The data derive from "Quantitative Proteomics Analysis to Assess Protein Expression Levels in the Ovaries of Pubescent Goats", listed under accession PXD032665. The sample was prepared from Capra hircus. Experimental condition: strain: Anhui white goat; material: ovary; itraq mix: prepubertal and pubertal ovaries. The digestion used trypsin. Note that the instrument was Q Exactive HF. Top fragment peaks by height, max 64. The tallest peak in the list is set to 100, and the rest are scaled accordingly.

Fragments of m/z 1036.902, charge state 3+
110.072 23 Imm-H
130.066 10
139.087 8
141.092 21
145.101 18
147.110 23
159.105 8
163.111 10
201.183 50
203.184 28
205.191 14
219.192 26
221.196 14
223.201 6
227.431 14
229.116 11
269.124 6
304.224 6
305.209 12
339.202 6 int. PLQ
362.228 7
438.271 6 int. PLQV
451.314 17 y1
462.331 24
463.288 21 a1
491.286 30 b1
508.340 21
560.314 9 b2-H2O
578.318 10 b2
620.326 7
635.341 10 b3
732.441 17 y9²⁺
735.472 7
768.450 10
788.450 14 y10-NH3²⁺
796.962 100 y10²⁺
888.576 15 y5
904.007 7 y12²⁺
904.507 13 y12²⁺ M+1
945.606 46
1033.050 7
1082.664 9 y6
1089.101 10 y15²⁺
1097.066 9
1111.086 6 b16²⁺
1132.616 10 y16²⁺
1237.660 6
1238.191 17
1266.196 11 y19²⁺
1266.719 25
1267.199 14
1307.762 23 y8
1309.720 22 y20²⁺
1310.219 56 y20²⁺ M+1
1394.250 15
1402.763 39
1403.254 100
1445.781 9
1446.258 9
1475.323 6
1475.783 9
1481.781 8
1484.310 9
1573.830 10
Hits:
- [iTRAQ8plex]-WSGPLSLQEVDERPQH[Carbamidomethyl]PLQVK[iTRAQ8plex] (confidence 35%)
- none of these (confidence 65%)
Measured neutral mass: 3107.684 Da